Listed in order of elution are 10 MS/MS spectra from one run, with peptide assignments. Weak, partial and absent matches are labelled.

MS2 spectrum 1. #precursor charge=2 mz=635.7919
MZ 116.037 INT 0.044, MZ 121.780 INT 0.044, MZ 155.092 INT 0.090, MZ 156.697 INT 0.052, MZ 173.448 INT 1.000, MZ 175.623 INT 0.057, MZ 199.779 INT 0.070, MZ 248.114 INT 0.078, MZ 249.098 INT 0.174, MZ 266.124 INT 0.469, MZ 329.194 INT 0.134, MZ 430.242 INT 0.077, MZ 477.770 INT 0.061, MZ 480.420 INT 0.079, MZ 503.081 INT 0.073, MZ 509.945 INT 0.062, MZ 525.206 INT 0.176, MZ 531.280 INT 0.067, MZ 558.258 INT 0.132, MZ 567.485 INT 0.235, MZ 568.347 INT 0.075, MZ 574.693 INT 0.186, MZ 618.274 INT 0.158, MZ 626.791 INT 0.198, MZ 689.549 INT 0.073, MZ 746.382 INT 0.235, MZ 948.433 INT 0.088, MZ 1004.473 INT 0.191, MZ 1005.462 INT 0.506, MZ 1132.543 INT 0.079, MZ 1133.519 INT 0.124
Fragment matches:
329.194  y3+ +PGR
430.242  y4+ +T
746.382  y8+
948.433  y10+ +SN[+0.9840]
1005.462  y11+ +G
1133.519  y12+ +Q
266.124  b2+ +HQ
525.206  b5+ +GSN[+0.9840]
558.258  y12-H2O++
248.114  b2-H2O+
249.098  b2-NH3+
626.791  precursor-H2O++
Peptide call: HQGSN[+0.9840]GSATTPGR
Certainty: 0.98
Error: -0.4 ppm

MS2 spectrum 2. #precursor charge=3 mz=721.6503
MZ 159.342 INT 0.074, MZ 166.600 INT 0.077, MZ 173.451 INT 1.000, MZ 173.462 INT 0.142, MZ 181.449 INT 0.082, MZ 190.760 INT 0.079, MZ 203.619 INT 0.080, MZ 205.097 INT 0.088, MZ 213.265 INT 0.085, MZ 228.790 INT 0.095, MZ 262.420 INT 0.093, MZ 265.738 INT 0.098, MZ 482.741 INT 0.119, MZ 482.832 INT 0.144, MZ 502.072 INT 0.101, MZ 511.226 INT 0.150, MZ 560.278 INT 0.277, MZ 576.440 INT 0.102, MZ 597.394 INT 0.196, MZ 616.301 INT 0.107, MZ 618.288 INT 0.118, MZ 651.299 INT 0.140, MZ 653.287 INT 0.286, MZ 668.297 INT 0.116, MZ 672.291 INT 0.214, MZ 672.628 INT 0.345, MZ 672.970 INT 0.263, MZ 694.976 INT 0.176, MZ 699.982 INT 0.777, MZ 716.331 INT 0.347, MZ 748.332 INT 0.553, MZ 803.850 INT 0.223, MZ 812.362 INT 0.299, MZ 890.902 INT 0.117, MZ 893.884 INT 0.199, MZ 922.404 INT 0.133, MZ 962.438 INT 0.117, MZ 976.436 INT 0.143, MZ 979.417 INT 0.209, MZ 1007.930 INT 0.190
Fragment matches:
560.278  y10++
748.332  y14++
812.362  y15++ +Q
893.884  y16++ +Y
922.404  y17++ +G
979.417  y19++ +GG
653.287  y19+++
1007.930  y20++ +G
672.291  y20+++
205.097  b2+ +FG
716.331  y14-CH4SO++
803.850  y15-NH3++
699.982  precursor-CH4SO+++
672.628  y20+++ M+1
Peptide call: FGGGGYQGGM[+15.9949]DKDRDASGNTR picked at isotope +1
Certainty: 0.90
Protein match: Translation initiation factor IF-2 (infB, C0D3R2)
Organism: [Clostridium] asparagiforme

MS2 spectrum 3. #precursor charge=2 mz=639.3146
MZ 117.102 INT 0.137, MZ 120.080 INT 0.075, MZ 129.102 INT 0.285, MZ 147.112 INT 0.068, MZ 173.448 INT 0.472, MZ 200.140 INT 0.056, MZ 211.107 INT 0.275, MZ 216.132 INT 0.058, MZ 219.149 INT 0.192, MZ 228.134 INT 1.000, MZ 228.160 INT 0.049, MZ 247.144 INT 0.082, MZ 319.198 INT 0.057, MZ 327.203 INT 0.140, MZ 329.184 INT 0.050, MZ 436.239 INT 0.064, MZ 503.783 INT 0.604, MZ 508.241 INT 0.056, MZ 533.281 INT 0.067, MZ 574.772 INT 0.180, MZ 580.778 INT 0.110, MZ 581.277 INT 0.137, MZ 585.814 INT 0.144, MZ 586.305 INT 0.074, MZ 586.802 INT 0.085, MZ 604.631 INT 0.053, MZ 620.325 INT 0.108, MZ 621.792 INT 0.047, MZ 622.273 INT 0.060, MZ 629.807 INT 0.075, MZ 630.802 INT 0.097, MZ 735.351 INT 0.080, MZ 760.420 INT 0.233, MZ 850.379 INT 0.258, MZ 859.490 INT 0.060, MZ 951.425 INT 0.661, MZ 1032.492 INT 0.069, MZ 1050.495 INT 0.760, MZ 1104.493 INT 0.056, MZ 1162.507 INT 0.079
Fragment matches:
147.112  y1+ +K
319.198  y3+ +TA
620.325  y6+ +TAE
735.351  y7+ +D
850.379  y8+ +N[+0.9840]
951.425  y9+ +T
1050.495  y10+ +V
228.134  b2+ +VQ
327.203  b3+ +V
129.102  y1-H2O+
1032.492  y10-H2O+
580.778  y11-H2O++
211.107  b2-NH3+
200.140  a2+
630.802  precursor-NH3++
329.184  int. QVT
581.277  y11-H2O++ M+1
Peptide call: VQVTN[+0.9840]DTAETAK
Certainty: 0.99
Error: -0.0 ppm
Protein match: ABC transporter, substrate-binding protein, family 5 (CLOSTASPAR_06236, C0DAD3)
Organism: [Clostridium] asparagiforme

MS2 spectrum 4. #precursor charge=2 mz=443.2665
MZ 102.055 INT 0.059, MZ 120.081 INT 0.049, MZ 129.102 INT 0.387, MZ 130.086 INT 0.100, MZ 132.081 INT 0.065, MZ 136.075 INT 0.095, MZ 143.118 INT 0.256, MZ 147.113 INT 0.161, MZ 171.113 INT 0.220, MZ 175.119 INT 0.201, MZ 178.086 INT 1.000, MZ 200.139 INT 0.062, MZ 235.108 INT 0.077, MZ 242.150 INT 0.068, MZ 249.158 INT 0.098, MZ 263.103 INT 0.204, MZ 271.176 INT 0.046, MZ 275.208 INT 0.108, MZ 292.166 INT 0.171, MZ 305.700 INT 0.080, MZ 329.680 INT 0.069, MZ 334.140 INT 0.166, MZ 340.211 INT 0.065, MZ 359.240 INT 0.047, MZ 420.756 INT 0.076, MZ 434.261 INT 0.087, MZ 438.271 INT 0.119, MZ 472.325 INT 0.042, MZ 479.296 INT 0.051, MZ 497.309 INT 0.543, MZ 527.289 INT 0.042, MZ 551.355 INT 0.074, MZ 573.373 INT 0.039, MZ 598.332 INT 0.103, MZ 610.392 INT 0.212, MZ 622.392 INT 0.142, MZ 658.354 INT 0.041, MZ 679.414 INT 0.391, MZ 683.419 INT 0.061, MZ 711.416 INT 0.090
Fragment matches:
175.119  y1+ +R
359.240  y3+ +AL
472.325  y4+ +L
573.373  y5+ +T
527.289  b4+
598.332  b5+ +A
711.416  b6+ +L
271.176  y2-NH3+
683.419  y6-H2O+
434.261  precursor-H2O++
Peptide call: [+27.9949]-RQTLALR
Certainty: 0.30

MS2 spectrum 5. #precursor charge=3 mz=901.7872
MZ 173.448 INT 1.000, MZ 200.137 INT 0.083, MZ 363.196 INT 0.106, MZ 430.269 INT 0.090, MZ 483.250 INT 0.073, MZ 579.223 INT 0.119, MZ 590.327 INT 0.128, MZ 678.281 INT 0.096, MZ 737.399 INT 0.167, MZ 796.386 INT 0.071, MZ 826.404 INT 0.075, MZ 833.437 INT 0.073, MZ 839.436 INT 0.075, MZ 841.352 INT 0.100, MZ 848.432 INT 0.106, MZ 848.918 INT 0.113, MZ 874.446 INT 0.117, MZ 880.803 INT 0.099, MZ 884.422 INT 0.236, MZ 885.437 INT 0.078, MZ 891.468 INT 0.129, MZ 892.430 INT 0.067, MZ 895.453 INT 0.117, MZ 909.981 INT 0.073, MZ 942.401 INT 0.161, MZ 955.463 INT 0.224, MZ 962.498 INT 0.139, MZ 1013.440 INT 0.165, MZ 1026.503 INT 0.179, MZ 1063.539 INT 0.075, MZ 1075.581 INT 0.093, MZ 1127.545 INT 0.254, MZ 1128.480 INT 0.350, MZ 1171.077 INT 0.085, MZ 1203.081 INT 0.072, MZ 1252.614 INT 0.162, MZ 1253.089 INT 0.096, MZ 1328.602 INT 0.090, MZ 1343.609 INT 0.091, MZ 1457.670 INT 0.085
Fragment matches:
363.196  y3+ +TSR
590.327  y5+ +NI
737.399  y6+ +F
884.422  y7+ +M[+15.9949]
955.463  y8+ +A
1026.503  y9+ +A
1127.545  y10+ +T
1343.609  y12+ +SE
1457.670  y13+ +N
200.137  b2+ +AK
833.437  b7+
962.498  b8+ +E
1075.581  b9+ +L
874.446  b16++
909.981  b17++ +A
891.468  y8-CH4SO+
895.453  precursor-H2O+++
Peptide call: AKVENYKELGLNSETAAM[+15.9949]FNITSR picked at isotope +1
Certainty: 0.99

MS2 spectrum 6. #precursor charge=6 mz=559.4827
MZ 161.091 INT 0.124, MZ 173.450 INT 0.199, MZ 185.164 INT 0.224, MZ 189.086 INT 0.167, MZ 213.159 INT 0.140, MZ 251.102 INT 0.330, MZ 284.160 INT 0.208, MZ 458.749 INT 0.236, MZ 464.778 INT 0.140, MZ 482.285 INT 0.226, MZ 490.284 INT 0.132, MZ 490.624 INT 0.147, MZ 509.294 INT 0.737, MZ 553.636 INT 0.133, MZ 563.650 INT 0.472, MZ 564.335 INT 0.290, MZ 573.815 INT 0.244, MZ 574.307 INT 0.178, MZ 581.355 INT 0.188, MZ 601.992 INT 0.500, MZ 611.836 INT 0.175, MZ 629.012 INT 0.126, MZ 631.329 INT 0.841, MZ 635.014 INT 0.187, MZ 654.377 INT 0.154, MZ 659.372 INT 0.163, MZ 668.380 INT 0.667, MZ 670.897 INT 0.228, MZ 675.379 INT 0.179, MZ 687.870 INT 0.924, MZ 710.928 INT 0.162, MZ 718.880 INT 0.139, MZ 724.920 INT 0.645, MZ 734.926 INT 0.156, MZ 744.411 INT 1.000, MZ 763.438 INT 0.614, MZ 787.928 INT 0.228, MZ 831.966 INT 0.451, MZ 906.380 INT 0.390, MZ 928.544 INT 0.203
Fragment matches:
482.285  y4+
581.355  y5+ +V
928.544  y8+ +PLH
464.778  y8++
670.897  y12++
734.926  y14++ +GA
490.284  y14+++
763.438  y15++ +G
509.294  y15+++
563.650  y16+++ +Y
601.992  y17+++ +D
635.014  y18+++ +V
611.836  b11++
668.380  b12++ +I
724.920  b13++ +I
831.966  b15++ +VD
659.372  b12-H2O++
185.164  int. IV-CO
213.159  int. IV
Peptide call: LGLEKPEKPETIIVDYGGANVAKPLHVGHLR picked at isotope +1
Certainty: 0.90
Protein match: Arginine--tRNA ligase domain protein (CLOSTASPAR_03634, C0D2Z4)
Organism: [Clostridium] asparagiforme

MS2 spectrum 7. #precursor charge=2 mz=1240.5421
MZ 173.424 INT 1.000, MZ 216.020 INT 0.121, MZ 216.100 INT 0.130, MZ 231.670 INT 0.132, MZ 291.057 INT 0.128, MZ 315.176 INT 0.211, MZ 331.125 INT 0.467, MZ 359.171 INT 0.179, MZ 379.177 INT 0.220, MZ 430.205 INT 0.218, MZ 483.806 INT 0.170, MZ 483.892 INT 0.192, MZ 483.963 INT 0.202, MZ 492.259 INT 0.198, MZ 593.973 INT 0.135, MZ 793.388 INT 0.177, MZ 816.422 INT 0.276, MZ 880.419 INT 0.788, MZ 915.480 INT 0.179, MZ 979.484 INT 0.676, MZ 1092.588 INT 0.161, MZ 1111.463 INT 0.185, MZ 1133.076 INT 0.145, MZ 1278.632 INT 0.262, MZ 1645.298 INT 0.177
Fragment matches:
379.177  y3+ +GM[+15.9949]R
492.259  y4+ +I
793.388  y7+ +SDV
880.419  y8+ +S
979.484  y9+ +V
1278.632  y12+ +DAI
315.176  y3-CH4SO+
816.422  y8-CH4SO+
Peptide call: AAAC[+58.0055]ESFGYNEDAIVSSDVIGM[+15.9949]R picked at isotope +1
Certainty: 0.90

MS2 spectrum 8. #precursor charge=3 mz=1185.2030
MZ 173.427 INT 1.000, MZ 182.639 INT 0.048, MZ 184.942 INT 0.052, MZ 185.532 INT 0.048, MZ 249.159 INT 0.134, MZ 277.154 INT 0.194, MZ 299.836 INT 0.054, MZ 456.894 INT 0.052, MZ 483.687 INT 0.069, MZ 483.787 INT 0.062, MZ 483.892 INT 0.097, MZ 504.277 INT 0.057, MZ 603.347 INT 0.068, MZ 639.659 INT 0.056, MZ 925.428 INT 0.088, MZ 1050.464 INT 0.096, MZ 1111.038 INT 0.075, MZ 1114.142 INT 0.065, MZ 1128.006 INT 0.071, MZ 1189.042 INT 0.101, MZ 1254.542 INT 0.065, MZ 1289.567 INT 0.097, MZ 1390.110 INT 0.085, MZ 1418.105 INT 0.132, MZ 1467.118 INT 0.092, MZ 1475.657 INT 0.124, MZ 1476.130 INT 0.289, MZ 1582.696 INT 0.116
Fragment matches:
1189.042  y20++
1418.105  y26++
1475.657  y27++ +D
277.154  b2+ +YL
504.277  b4+ +IN
603.347  b5+ +V
1467.118  y27-NH3++
249.159  a2+
Peptide call: YLINVDGSDAGAYDGTVTSGWEKNDNGQWTYR picked at isotope +1
Certainty: 0.50
Lower-ranked matches: YLINVDGSDAGAYDGTVTSGWEKNDN[+0.9840]GQWTYR, probability 0.10
The 1 Da shift has two readings: isotope or deamidation.

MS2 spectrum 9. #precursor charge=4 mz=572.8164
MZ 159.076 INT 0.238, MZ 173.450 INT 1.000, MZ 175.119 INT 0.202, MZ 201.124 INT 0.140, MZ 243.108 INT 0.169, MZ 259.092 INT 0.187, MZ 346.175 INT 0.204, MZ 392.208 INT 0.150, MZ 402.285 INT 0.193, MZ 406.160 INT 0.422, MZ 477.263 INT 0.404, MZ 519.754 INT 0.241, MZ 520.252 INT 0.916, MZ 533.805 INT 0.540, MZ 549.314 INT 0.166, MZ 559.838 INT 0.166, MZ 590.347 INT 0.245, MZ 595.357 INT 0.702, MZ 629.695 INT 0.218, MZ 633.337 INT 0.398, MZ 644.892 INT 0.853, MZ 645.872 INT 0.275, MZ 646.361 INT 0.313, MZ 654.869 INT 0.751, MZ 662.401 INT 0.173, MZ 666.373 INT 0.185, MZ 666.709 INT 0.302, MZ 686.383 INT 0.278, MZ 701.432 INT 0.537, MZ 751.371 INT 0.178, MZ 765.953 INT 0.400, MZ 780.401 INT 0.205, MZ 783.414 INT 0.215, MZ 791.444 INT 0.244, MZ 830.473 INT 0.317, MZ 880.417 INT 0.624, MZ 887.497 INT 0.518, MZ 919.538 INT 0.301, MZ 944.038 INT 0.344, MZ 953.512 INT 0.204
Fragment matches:
175.119  y1+ +R
549.314  y4+ +FNL
662.401  y5+ +L
791.444  y6+ +E
919.538  y7+ +K
559.838  y9++ +AK
595.357  y10++ +A
644.892  y11++ +V
701.432  y12++ +L
765.953  y13++ +E
830.473  y14++ +E
887.497  y15++ +N
944.038  y16++ +L
629.695  y16+++
159.076  b2+ +SA
Peptide call: SANQLNEELVAAKKELFNLR picked at isotope +1
Certainty: 0.95
Protein match: Large ribosomal subunit protein uL29 (rpmC, A0ABV1D8S6)
Organism: Enterocloster hominis

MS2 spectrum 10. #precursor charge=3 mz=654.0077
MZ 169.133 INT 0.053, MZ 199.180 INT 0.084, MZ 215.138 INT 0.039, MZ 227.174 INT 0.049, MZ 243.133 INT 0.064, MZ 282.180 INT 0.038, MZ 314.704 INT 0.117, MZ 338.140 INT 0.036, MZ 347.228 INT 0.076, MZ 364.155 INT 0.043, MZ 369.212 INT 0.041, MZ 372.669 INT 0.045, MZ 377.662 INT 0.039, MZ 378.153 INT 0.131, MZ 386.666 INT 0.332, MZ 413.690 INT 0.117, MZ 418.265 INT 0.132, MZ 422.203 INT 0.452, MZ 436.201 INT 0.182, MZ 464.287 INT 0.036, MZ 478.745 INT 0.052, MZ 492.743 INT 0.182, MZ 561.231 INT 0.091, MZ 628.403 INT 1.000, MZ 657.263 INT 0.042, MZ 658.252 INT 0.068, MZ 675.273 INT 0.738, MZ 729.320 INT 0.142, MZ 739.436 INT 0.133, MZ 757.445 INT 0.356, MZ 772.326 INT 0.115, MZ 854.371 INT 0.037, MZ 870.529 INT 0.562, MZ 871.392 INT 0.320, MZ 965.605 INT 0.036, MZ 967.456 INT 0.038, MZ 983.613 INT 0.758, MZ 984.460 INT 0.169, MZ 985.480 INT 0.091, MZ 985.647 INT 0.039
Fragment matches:
347.228  y3+ +SLK
418.265  y4+ +A
628.403  y6+ +PI
314.704  y6++
757.445  y7+ +E
870.529  y8+ +L
983.613  y9+ +L
739.436  y7-H2O+
965.605  y9-H2O+
199.180  int. LL-CO
215.138  int. LE-CO
227.174  int. LL
243.133  int. LE
282.180  int. PIA
369.212  int. PIAS
Peptide call: QGFM[+15.9949]DAN[+0.9840]PVLLEPIASLK
Certainty: 0.55
Lower-ranked matches: Q[+0.9840]GFM[+15.9949]DANPVLLEPIASLK, probability 0.30
Protein match: Elongation factor G (ABID13_001107, A0A3E2VL23)
Organism: Enterocloster citroniae

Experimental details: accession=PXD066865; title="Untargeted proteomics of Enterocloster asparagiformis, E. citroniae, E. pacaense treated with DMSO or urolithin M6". Recorded for this sample: material: cell lysate; treatment: vehicle (DMSO); time: 4 h. Digestion protease: trypsin. The measurements were made on Orbitrap Fusion.